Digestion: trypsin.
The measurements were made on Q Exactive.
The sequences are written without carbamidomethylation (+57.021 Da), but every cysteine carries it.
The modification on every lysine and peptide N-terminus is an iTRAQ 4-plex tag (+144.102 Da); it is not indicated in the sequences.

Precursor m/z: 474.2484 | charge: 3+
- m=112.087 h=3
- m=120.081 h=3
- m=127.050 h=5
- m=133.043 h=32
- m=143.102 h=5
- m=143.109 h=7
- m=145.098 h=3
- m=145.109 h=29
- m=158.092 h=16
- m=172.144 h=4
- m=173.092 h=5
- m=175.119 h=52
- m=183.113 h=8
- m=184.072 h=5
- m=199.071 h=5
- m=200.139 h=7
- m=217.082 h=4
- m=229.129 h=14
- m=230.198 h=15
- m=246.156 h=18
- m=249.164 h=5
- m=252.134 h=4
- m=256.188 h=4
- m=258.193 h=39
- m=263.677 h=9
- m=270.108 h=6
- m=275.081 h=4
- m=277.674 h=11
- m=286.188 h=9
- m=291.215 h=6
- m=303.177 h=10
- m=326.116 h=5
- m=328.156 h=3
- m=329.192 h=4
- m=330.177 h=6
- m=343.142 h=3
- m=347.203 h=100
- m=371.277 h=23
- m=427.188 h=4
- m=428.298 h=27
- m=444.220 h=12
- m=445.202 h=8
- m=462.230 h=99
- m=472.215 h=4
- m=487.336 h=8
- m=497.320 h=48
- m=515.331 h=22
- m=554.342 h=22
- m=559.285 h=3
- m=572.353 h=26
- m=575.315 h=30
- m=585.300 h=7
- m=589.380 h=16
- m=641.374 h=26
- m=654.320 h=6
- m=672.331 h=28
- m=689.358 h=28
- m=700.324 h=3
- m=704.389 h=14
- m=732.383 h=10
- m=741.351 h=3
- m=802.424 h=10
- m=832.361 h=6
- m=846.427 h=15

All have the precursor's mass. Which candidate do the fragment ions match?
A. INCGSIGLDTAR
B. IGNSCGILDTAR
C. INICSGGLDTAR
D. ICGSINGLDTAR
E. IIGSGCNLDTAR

E = IIGSGCNLDTAR.

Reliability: 99%
Fragment matches:
m/z 112.087: immonium R-NH3
m/z 133.043: immonium C(cam)
m/z 145.098: int. TA-CO
m/z 145.109: cleaved tag
m/z 158.092: y(1)-NH3
m/z 173.092: int. TA
m/z 175.119: y(1)
m/z 199.071: int. DT-H2O
m/z 217.082: int. DT
m/z 229.129: y(2)-NH3
m/z 230.198: a(1)
m/z 246.156: y(2)
m/z 258.193: b(1)
m/z 275.081: int. CN
m/z 329.192: y(3)-H2O
m/z 330.177: y(3)-NH3
m/z 347.203: y(3)
m/z 371.277: b(2)
m/z 428.298: b(3)
m/z 444.220: y(4)-H2O
m/z 445.202: y(4)-NH3
m/z 462.230: y(4)
m/z 487.336: a(4)
m/z 497.320: b(4)-H2O
m/z 515.331: b(4)
m/z 554.342: b(5)-H2O
m/z 572.353: b(5)
m/z 575.315: y(5)
m/z 672.331: y(6)-NH3
m/z 689.358: y(6)
m/z 704.389: a(6)
m/z 732.383: b(6)
m/z 832.361: y(7)-NH3
m/z 846.427: b(7)